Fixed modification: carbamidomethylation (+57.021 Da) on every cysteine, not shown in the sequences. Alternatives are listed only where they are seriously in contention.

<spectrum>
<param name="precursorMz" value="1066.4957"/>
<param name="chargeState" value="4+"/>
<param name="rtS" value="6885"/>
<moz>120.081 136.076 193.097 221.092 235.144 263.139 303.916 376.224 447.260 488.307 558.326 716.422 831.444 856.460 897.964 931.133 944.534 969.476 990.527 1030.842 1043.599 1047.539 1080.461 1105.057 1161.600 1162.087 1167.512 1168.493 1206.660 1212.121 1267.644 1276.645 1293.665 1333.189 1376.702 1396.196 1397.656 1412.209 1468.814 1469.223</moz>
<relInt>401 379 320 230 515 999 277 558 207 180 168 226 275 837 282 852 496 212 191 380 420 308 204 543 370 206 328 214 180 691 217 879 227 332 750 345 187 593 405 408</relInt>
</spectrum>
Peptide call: unidentified
Precursor neutral mass: 4261.954 Da

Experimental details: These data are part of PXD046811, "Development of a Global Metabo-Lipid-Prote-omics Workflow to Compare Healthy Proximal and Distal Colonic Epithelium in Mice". Taxon: Mus musculus. Conditions of this sample: genotype: wild type; health: healthy. The enzyme used for digestion was trypsin. Tandem mass spectra were obtained on Q Exactive HF-X by means of HCD fragmentation.